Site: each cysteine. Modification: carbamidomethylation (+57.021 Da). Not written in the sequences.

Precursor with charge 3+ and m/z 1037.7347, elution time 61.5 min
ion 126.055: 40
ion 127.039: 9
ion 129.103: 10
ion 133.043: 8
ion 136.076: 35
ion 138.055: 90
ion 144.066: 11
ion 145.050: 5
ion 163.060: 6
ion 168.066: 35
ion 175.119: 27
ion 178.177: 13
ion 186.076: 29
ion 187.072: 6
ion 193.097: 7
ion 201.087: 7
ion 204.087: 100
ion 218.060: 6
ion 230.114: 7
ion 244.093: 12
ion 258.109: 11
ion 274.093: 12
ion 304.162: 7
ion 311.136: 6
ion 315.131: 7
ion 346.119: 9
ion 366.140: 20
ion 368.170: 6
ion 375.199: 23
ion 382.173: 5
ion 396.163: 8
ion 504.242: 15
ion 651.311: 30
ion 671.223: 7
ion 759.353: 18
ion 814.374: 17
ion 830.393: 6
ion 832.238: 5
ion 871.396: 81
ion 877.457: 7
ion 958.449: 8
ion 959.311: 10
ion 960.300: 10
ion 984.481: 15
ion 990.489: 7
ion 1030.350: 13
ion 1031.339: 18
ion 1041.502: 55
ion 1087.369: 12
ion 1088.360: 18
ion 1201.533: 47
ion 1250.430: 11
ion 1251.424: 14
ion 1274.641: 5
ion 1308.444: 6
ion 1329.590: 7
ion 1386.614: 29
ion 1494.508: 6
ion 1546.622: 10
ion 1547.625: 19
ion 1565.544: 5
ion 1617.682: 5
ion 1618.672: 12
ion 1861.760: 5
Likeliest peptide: GGSGHCDCQ[Deamidated]AGYGGEACGQCGLGYFEAER, probability 0.75; other, probability 0.25
Assignments: [(133.043, "C(cam) immonium"), (136.076, "Y immonium"), (175.119, "y1"), (187.072, "int GE"), (201.087, "int Q[Deamidated]A"), (218.060, "int CG"), (244.093, "int GGE"), (258.109, "int Q[Deamidated]AG"), (304.162, "y2"), (315.131, "int GGEA"), (346.119, "int CGQ"), (368.170, "a5"), (375.199, "y3"), (396.163, "b5"), (504.242, "y4"), (651.311, "y5"), (671.223, "b7"), (814.374, "y6"), (871.396, "y7"), (960.300, "b9"), (984.481, "y8"), (1031.339, "b10"), (1041.502, "y9"), (1088.360, "b11"), (1201.533, "y10"), (1251.424, "b12"), (1308.444, "b13"), (1329.590, "y11"), (1386.614, "y12"), (1494.508, "b15"), (1565.544, "b16"), (1617.682, "y14")]

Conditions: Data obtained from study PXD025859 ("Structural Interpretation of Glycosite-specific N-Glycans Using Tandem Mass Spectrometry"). Sample conditions: organism: Mus musculus; material: brain; treatment: untreated; extract: MAX glycopeptide enrichment. Digested with trypsin. Spectra from Orbitrap Fusion Lumos, fragmentation method HCD.